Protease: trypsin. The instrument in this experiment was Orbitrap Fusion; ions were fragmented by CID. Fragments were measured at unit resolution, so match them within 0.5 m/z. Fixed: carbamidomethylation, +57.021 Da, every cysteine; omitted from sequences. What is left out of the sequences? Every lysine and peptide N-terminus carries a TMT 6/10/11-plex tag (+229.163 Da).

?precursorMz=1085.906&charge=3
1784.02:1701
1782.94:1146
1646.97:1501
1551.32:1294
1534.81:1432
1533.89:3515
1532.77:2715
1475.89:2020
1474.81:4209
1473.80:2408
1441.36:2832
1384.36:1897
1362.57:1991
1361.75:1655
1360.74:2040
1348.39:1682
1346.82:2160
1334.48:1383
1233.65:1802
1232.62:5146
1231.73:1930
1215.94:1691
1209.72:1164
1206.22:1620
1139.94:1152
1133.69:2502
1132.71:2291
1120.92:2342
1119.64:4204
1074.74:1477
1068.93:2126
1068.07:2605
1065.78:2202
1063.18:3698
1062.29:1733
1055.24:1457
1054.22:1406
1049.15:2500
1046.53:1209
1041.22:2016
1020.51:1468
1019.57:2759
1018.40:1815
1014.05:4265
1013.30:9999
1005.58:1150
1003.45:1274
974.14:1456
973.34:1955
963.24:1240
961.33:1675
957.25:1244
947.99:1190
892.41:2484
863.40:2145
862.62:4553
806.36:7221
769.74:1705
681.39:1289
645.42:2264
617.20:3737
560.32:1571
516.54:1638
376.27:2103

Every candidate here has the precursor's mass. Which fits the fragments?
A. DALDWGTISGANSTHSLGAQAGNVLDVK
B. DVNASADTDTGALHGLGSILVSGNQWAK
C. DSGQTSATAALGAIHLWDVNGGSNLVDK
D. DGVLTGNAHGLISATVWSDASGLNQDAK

C - DSGQTSATAALGAIHLWDVNGGSNLVDK. The b and y ions that match come to 3 for A, 5 for B, 21 for C and 7 for D.

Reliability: very high, 99%
Fragment matches: [(376.27, "y1 +K"), (961.33, "y7"), (1018.40, "y8 +G"), (1132.71, "y9 +N"), (1231.73, "y10 +V"), (1346.82, "y11 +D"), (1532.77, "y12 +W"), (1782.94, "y14 +HL"), (892.41, "y14++"), (1384.36, "y25++"), (617.20, "b4"), (1232.62, "b11"), (1360.74, "b13 +GA"), (1473.80, "b14 +I"), (806.36, "b15++ +H"), (862.62, "b16++ +L"), (1013.30, "b18++ +WD"), (1119.64, "b10 or b20++"), (1233.65, "b11 isotope"), (1361.75, "b13 isotope")]